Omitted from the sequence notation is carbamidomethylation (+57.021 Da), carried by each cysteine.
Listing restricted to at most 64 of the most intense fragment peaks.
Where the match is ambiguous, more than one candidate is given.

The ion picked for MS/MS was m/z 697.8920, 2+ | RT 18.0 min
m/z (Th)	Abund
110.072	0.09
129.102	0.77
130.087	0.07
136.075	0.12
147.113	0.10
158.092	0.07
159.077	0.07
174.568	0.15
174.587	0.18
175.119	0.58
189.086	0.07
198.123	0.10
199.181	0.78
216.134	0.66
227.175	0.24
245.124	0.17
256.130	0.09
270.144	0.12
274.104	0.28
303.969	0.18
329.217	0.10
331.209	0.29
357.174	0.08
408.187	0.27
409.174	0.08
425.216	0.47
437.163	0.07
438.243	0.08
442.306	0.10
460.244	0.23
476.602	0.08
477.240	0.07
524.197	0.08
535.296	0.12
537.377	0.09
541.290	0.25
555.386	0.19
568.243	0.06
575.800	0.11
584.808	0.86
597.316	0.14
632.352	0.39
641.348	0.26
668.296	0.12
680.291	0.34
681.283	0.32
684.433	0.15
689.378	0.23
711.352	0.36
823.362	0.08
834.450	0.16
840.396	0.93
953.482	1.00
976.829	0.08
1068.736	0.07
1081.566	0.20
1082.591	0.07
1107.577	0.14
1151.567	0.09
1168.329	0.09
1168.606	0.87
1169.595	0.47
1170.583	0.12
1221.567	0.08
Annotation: 175.12 (y1+ +R), 331.21 (y3+ +GV), 460.24 (y4+ +E), 597.32 (y5+ +H), 711.35 (y6+ +N), 840.40 (y7+ +E), 953.48 (y8+ +I), 477.24 (y8++), 1081.57 (y9+ +K), 541.29 (y9++), 1168.61 (y10+ +S), 584.81 (y10++), 641.35 (y11++ +I), 227.18 (b2+ +II), 442.31 (b4+ +SK), 555.39 (b5+ +I), 684.43 (b6+ +E), 158.09 (y1-NH3+), 823.36 (y7-NH3+), 1151.57 (y10-NH3+), 575.80 (y10-H2O++), 632.35 (y11-H2O++), 537.38 (b5-H2O+), 199.18 (a2+), 689.38 (precursor-NH3++), 198.12 (internal SK-H2O), 216.13 (internal SK), 329.22 (internal ISK), 357.17 (internal IEN), 110.07 (H immonium)
Peptide call: IISKIENHEGVR
Chance of being right: 99%
PTMs: none; Theoretical neutral mass: 1393.7678 Da; Mass error: +1.2 ppm; Matched intensity: 62%; Cleavages seen: 10 of 11; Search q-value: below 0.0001; Protein match: Pyruvate kinase PKM (Pkm, P52480); Location: 267-278; Organism: Mus musculus
Looks chimeric with: TSVSSVTTPPPHGK [z=2] - 147.11 (y1+), 189.09 (b2+), 438.24 (y4+), 535.30 (y5+), 834.45 (y8+), 1107.58 (y11+)

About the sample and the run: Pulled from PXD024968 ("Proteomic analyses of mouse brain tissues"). Sample source (organism): Mus musculus. Enzyme: trypsin. Fragment spectra were generated by HCD and measured on Q Exactive HF.